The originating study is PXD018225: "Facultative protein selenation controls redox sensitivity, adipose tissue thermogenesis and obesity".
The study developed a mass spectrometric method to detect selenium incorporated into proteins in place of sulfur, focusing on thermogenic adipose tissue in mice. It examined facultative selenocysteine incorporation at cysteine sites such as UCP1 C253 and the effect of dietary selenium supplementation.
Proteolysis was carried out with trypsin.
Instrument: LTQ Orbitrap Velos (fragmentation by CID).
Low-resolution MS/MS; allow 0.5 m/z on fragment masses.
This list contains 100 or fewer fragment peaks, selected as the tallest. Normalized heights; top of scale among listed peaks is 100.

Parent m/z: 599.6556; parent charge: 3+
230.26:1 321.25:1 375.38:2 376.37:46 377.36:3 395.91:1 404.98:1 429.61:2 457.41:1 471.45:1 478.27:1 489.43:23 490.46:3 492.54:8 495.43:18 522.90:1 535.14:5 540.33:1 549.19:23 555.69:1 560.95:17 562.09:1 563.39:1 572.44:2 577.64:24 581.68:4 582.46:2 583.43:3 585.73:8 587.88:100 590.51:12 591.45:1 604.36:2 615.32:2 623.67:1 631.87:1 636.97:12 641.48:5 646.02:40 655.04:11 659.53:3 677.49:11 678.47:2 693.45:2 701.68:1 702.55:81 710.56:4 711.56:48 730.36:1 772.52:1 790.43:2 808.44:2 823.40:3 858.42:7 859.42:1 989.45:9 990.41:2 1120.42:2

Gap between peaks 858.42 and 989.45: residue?
With a residue mass of 131.04, methionine (M) matches the gap of 131.03.

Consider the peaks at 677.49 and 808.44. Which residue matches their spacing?
A gap of 130.95 fits methionine (M), residue mass 131.04.

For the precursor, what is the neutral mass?
Neutral mass = 3 × (m/z − 1.00728) = 1795.945 Da.

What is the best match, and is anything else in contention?
[+229.1629]-QAWDQMMSTLK[+229.1629]
How sure: 99%

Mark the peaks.
702.55 is b10-H2O++; 711.56 is b10++; 376.37 is y1; 646.02 is b9-H2O++; 489.43 is y2; 495.43 is b6++; 560.95 is b7++; 590.51 is y3; 655.04 is b9++; 677.49 is y4; 989.45 is b6; 858.42 is b5; 377.36 is y1 13C; 490.46 is y2 13C; 659.53 is y4-H2O; 790.43 is y5-H2O; 808.44 is y5; 604.36 is b8++; 990.41 is b6 13C; 678.47 is y4 13C; 591.45 is y3 13C; 859.42 is b5 13C